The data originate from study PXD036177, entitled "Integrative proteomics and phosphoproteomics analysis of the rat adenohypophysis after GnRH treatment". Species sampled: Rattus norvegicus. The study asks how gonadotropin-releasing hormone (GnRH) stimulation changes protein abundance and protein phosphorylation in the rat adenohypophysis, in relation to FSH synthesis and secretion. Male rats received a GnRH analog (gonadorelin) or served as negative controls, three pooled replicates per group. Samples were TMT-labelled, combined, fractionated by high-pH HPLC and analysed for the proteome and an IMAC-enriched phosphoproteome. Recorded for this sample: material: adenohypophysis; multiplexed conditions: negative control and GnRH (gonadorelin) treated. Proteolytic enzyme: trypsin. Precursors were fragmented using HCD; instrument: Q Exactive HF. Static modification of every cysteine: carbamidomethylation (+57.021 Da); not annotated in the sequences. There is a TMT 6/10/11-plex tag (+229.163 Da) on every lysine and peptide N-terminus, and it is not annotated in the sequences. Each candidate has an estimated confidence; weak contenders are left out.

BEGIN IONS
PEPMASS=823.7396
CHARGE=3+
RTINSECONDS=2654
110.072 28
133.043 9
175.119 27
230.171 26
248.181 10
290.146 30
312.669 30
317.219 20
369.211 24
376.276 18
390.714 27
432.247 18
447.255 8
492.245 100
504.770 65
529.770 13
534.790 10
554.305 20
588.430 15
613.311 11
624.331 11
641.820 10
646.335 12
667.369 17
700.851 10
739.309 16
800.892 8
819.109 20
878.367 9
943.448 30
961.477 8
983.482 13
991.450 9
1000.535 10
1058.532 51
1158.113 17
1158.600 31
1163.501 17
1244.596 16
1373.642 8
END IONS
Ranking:
- AAHDLMDIEGEPSLDCTPIR 99%
Modified residues: only the fixed ones
Elemental formula: C101[13C]4H170N27[15N]O36S2
Calculated monoisotopic mass: 2468.1879 Da
Error: +3.7 ppm
Explained intensity: 48%
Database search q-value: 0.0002
Species: Rattus norvegicus
Annotated peaks: 175.12 y1, 646.34 y5, 961.48 y8, 1058.53 y9, 529.77 y9^2, 1244.60 y11, 1373.64 y12, 624.33 b4, 312.67 b4^2, 369.21 b5^2, 983.48 b7, 492.25 b7^2, 613.31 b9^2, 641.82 b10^2, 110.07 imm H, 133.04 imm C(cam), 230.17 cleaved tag